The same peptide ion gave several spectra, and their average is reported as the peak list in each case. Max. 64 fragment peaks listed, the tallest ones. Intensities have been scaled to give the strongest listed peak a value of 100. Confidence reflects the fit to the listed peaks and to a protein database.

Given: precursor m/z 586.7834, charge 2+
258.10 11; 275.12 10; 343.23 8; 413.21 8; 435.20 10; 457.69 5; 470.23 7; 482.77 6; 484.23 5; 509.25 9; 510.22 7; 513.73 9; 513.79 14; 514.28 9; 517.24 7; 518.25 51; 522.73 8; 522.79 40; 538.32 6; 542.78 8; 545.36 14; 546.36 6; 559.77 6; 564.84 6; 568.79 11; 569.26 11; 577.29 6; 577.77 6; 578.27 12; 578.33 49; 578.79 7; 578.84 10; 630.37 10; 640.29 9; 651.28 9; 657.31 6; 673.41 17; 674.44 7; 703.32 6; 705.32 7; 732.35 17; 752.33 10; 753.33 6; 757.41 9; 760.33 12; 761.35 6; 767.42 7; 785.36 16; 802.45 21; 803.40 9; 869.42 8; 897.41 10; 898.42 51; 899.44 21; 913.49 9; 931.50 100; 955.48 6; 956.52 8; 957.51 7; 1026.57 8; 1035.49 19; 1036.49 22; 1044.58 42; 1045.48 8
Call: HHLEWGHEK
Assignment confidence: 99%
Elemental formula: C53H73N17O14; Calculated monoisotopic mass: 1171.5523 Da
Peaks accounted for: 275.12 (b2), 413.21 (y3), 470.23 (y4), 509.25 (y8-H2O++), 513.73 (b8++), 517.24 (b4), 518.25 (y8++), 577.77 (parent-H2O++), 578.27 (parent-NH3++), 703.32 (b5), 732.35 (a6), 760.33 (b6), 785.36 (y6), 897.41 (b7), 898.42 (y7), 899.44 (y7 isotope), 1035.49 (y8), 1036.49 (y8 isotope)

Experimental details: The origin of the sample is Zea mays. Fragmentation technique: CID.